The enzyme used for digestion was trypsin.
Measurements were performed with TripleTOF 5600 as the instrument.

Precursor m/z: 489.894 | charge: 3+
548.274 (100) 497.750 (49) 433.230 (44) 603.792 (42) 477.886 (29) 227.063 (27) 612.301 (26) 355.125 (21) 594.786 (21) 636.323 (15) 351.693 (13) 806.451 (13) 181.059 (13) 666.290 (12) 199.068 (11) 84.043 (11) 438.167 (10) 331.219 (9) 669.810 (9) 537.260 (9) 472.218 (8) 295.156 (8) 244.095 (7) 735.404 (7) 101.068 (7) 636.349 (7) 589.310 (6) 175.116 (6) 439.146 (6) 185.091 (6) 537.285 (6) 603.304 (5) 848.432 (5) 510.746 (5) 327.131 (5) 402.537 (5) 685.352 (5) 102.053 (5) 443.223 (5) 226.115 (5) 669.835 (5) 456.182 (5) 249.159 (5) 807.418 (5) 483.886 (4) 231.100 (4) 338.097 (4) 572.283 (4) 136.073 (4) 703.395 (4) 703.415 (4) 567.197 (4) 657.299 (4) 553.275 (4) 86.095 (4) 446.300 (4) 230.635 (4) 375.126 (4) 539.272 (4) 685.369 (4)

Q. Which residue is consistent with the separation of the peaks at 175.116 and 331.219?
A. The peaks are 156.103 apart, matching arginine (R) with residue mass 156.101.

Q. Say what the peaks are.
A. y1 = 175.12, y2 = 331.22, y3 2+ = 230.64, y4 = 589.31, y4 2+ = 295.16, y5 2+ = 351.69, y6 2+ = 433.23, y7 2+ = 497.75, y8 2+ = 548.27, y9 2+ = 612.30, y10 2+ = 669.81, y4-NH3 = 572.28, y5-NH3 = 685.37, y6-NH3 = 848.43, y8-H2O 2+ = 539.27, y9-H2O 2+ = 603.30, y9-NH3 2+ = 603.79, b2-H2O = 227.06, b3-H2O = 355.13, a1 = 102.05, precursor-H2O 3+ = 483.89, imm E-H2O = 84.04, imm L/I = 86.10, imm Y = 136.07

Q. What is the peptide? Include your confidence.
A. EDQTEYLEERR
Probability correct: 99%

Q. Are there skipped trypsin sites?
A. 1 in total, after R10.

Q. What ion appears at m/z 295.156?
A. Assignment for m/z 295.156: y4 2+, i.e. the last 4 residues (EERR), charge 2+.

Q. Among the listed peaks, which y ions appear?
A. y1, y2, y3, y4, y5, y6, y7, y8, y9 and y10.